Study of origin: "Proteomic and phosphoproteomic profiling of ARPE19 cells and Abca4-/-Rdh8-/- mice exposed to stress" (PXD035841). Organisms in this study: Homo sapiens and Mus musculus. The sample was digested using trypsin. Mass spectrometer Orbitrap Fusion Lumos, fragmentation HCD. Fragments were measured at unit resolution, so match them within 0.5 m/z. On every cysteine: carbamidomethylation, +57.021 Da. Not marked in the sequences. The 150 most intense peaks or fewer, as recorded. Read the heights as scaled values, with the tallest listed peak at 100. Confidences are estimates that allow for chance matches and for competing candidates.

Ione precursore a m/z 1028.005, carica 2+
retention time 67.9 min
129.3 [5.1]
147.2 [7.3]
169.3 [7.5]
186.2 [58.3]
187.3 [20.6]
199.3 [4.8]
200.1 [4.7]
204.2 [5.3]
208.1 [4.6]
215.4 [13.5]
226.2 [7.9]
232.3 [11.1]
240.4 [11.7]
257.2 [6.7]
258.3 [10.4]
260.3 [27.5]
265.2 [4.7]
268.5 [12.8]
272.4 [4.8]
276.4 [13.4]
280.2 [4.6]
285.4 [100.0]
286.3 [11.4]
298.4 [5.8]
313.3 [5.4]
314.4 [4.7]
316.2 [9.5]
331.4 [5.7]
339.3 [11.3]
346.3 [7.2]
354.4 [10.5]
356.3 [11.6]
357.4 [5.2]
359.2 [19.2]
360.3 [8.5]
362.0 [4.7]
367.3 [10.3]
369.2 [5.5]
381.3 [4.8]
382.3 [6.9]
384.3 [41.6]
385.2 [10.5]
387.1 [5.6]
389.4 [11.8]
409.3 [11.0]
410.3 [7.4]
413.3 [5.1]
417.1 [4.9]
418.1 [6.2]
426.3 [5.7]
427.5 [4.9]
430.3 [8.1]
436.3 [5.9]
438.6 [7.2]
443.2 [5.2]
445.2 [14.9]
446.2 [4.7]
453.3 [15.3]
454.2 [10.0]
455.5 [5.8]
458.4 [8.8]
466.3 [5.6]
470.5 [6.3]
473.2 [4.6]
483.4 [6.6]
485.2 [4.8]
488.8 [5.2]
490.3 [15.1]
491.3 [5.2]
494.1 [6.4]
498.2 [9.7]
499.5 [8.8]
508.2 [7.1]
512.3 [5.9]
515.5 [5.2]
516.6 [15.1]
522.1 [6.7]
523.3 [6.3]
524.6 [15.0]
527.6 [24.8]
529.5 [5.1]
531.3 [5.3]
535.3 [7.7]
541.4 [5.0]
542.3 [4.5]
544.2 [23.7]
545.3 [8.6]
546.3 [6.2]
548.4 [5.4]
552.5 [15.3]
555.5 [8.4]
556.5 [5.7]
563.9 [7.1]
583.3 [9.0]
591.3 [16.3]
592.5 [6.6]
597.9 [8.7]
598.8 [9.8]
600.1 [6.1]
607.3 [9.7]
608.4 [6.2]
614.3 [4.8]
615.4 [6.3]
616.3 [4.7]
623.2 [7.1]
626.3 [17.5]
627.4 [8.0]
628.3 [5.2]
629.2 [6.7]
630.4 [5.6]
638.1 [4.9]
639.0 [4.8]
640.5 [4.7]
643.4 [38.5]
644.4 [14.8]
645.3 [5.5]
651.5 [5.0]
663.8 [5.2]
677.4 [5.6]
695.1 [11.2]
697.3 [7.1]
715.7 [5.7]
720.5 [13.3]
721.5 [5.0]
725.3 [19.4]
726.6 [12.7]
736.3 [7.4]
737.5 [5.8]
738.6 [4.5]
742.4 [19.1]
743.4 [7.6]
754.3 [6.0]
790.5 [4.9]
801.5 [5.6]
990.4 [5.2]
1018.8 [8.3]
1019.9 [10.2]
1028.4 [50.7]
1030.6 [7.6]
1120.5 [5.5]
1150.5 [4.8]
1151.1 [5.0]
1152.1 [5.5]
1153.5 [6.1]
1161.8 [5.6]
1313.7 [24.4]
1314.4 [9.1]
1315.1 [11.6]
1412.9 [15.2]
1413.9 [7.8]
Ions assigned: 147.2 y1, 276.4 y2, 389.4 y3, 490.3 y4, 591.3 y5, 720.5 y6, 1313.7 y11, 1412.9 y12, 186.2 b2, 285.4 b3, 384.3 b4, 544.2 b5, 643.4 b6, 742.4 b7, 129.3 y1-H2O, 258.3 y2-H2O, 367.3 b4-NH3, 626.3 b6-NH3, 725.3 b7-NH3, 257.2 a3, 356.3 a4, 615.4 a6, 385.2 b4 iso1, 491.3 y4 iso1, 545.3 b5 iso1, 592.5 y5 iso1, 627.4 b6-NH3 iso1, 644.4 b6 iso1, 721.5 y6 iso1, 743.4 b7 iso1, 1413.9 y12 iso1
Candidates:
* ANVVCVVYDVSEETTIEK - near certain, 99%
Backbone bonds with an ion: 12 of 17
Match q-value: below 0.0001
Protein match: Mitochondrial Rho GTPase 2 (Rhot2, Q8JZN7)
Location: 75-92
Taxon: Mus musculus
Precursor neutral mass: 2053.995 Da
Order not shown by the fragments: A1-N2, Y8-E12